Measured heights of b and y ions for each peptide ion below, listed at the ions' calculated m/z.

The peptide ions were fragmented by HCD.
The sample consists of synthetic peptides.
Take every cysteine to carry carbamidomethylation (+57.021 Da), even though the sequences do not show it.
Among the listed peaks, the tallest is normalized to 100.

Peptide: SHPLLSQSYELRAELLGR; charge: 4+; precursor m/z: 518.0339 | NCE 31
175.12 9 y1
225.10 41 b2
232.14 3 y2
274.66 1 b5^2
318.18 4 b6^2
322.15 4 b3
345.22 5 y3
407.23 7 y10^3
407.75 2 y7^2
425.72 1 b8^2
435.24 32 b4
436.24 8 y11^3
458.31 6 y4
464.29 37 y8^2
528.81 47 y9^2
548.32 26 b5
587.35 1 y5
610.34 56 y10^2
635.35 8 b6
653.86 100 y11^2
658.39 4 y6
717.89 14 y12^2
761.40 11 y13^2
763.41 4 b7
817.95 3 y14^2
850.44 1 b8

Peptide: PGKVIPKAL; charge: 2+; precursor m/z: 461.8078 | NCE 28
132.10 93 y1
203.14 58 y2
283.18 55 b3
360.74 57 b7^2
382.24 56 b4
384.77 31 y7^2
396.26 100 b8^2
413.28 45 y8^2
428.29 87 y4
495.33 71 b5
541.37 33 y5
825.56 32 y8

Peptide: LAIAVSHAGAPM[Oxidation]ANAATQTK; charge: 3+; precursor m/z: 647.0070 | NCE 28
147.11 10 y1
185.13 57 b2
248.16 6 y2
298.21 24 b3
369.25 12 b4
376.22 5 y3
410.74 46 b9^2
476.23 15 y9^2
477.27 16 y4
524.76 100 y10^2
548.30 25 y5
560.28 11 y11^2
568.30 6 b12^2
619.34 25 y6
692.84 12 y14^2
733.38 31 y7
736.35 27 y15^2
785.89 29 y16^2
804.42 30 y8
820.47 47 b9
877.95 63 y18^2
891.50 69 b10
913.46 21 y19^2
1048.51 18 y10

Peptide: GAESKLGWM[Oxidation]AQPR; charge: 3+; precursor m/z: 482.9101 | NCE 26
129.07 29 b2
175.12 1 y1
258.11 4 b3
272.17 16 y2
309.66 5 y5^2
345.14 1 b4
400.23 8 y3
402.69 1 y6^2
415.21 1 b8^2
471.27 27 y4
487.75 5 y8^2
488.73 1 b9^2
551.79 14 y9^2
586.32 3 b6
595.31 79 y10^2
618.30 12 y5
643.34 3 b7
659.83 100 y11^2
804.38 3 y6
829.42 4 b8
861.40 15 y7
974.49 10 y8
976.46 1 b9

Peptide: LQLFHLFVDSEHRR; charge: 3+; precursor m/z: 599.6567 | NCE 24
175.12 5 y1
234.64 4 y3^2
242.15 37 b2
342.68 17 y5^2
355.23 10 b3
502.30 2 b4
579.80 10 y9^2
648.33 27 y10^2
684.35 3 y5
721.87 41 y11^2
778.41 100 y12^2
811.93 3 b13^2
842.44 6 y13^2
1113.61 4 b9

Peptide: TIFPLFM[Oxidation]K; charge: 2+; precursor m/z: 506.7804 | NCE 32
147.11 10 y1
215.14 100 b2
294.15 20 y2
326.18 38 y5^2
362.21 5 b3
399.71 26 y6^2
441.22 32 y3
459.26 3 b4
554.30 16 y4
651.35 87 y5
798.42 73 y6

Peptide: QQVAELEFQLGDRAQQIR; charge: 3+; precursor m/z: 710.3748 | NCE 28
175.12 10 y1
257.12 9 b2
356.19 4 b3
386.23 8 y6^2
472.26 6 y8^2
528.80 2 y9^2
592.83 5 y10^2
666.36 33 y11^2
730.88 44 y12^2
771.46 4 y6
787.43 69 y13^2
793.40 18 b14^2
851.95 61 y14^2
887.47 100 y15^2
937.00 71 y16^2
943.51 7 y8
1001.03 5 y17^2

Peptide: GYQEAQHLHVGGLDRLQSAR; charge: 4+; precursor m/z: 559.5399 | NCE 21
221.09 25 b2
349.15 15 b3
365.72 5 y6^2
436.91 3 y12^3
474.60 4 y13^3
478.19 5 b4
520.29 14 y14^3
532.75 15 b9^2
536.80 26 y10^2
554.61 12 b15^3
562.98 15 y15^3
582.28 13 b10^2
586.33 20 y11^2
586.66 43 y16^3
629.67 96 y17^3
654.86 4 y12^2
672.36 100 y18^3